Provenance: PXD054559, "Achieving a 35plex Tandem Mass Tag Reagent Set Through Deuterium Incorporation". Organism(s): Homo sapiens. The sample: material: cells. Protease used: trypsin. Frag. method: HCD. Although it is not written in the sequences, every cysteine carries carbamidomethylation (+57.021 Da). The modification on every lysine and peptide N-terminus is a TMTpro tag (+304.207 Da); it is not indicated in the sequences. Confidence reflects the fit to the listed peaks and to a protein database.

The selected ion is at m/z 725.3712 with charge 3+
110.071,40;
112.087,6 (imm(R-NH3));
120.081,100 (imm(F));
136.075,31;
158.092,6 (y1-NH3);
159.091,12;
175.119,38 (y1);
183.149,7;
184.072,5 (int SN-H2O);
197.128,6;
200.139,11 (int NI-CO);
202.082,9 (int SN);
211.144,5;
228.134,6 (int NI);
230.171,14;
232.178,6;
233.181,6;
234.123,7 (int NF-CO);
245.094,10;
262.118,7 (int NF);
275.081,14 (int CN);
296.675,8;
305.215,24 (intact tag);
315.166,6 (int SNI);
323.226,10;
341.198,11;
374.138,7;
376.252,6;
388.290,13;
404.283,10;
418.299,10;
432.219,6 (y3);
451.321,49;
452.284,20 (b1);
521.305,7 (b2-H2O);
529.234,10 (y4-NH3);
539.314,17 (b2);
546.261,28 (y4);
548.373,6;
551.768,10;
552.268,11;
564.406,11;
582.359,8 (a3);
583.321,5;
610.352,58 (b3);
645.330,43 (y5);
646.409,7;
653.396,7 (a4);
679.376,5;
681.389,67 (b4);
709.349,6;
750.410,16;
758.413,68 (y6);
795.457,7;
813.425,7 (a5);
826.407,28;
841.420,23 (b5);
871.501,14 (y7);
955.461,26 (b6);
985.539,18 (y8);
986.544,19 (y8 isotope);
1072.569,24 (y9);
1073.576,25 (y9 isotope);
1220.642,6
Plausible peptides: {"FSAACNFSNILVNQER": "very strong, 99%"}
Chemical formula: C88[13C]7H149N25[15N]2O29S; Theoretical neutral mass: 2173.0911 Da; Precursor mass error: +0.3 ppm; Cleavages seen: 14 of 15; Protein's organism: Homo sapiens; Observed mass: 2173.092 Da; Order not fixed by the main ion series: Q14-E15